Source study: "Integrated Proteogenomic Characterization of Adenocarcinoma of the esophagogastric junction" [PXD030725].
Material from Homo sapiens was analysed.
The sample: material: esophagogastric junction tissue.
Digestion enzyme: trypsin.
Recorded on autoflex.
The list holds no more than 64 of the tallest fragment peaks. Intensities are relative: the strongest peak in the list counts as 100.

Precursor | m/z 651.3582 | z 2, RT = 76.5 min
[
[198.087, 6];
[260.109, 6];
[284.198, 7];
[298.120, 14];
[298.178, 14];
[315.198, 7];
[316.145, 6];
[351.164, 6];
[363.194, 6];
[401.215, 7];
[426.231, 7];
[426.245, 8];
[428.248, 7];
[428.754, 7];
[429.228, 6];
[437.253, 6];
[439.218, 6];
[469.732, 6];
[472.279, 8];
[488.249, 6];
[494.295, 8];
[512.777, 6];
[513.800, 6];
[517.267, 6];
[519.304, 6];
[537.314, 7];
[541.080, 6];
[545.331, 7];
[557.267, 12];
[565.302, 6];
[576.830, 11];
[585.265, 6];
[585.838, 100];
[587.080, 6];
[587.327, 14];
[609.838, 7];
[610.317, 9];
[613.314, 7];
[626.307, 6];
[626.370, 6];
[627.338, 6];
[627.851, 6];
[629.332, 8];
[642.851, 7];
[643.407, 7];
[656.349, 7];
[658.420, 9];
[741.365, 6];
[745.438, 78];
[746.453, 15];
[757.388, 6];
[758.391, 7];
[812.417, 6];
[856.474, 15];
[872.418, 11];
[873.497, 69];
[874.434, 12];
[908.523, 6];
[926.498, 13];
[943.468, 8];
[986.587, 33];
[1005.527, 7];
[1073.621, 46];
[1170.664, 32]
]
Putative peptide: MPSIQSLDALVK
Assignment confidence: 0.99
Other contenders: nothing close
PTMs: none
Calculated monoisotopic mass: 1300.7061 Da
Error: -3.2 ppm
Intensity explained: 63%
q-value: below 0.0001
Protein match: Gastrokine-1 (GKN1, Q9NS71)
Residues: 91-102
Peptide ends: one end was not made by the enzyme
Peaks accounted for:
284.198 → ALV internal
298.120 → b3-H2O
298.178 → PSI internal
426.231 → PSIQ internal
428.248 → y8-H2O²⁺
437.253 → y8²⁺
537.314 → y10²⁺
545.331 → y5
557.267 → b5
576.830 → y11-H2O²⁺
585.838 → y11²⁺
626.307 → b6-H2O
642.851 → parent-NH3²⁺
658.420 → y6
745.438 → y7
757.388 → b7
856.474 → y8-NH3
872.418 → b8
873.497 → y8
943.468 → b9
986.587 → y9
1073.621 → y10
1170.664 → y11